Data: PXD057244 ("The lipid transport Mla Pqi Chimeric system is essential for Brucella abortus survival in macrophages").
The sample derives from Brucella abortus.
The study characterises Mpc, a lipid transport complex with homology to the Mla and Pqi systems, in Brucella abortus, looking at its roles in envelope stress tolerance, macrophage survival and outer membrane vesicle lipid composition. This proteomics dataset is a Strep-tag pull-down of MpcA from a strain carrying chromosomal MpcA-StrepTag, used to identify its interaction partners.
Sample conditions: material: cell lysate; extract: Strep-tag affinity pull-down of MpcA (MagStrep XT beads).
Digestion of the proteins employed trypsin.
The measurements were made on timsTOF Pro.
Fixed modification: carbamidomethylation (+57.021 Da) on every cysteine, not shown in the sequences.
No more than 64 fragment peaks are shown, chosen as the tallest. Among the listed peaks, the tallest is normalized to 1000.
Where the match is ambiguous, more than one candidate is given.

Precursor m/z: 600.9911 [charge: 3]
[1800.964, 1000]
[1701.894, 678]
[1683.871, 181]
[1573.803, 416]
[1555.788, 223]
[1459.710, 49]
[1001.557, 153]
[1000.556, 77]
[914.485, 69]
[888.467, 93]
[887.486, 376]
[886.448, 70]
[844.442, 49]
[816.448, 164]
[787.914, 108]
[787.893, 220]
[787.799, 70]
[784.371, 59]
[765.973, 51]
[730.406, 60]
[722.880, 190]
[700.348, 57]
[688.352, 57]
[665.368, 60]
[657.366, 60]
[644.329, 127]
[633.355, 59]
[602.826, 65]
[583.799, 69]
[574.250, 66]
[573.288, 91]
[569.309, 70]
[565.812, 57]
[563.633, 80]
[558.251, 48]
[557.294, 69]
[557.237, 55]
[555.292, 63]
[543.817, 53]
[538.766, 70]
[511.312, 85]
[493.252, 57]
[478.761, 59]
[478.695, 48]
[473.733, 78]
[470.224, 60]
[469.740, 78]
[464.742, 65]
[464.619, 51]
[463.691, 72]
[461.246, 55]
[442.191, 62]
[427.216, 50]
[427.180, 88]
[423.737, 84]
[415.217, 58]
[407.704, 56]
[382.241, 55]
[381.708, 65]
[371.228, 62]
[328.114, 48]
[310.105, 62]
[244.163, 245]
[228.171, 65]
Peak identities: 244.163 [y2 +PK]; 688.352 [y6]; 816.448 [y7 +K]; 887.486 [y8 +A]; 665.368 [y12^2+]; 722.880 [y13^2+ +D]; 1573.803 [y14 +E]; 1701.894 [y15 +K]; 228.171 [b2 +VK]; 573.288 [b5 +EDT]; 914.485 [b8 +VEI]; 1555.788 [y14-18]; 1683.871 [y15-18]; 784.371 [b7-17]; 1800.964 [p]
Sequence: VKEDTVEIAKVESEPK (prob. 99%)
Molecular formula: C78H133N19O29; Calculated monoisotopic mass: 1799.9517 Da; Error: -0.1 ppm; Cleavages seen: 9 of 15; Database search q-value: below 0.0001; Order taken from the database: V6-I8, V11-E14, P15-K16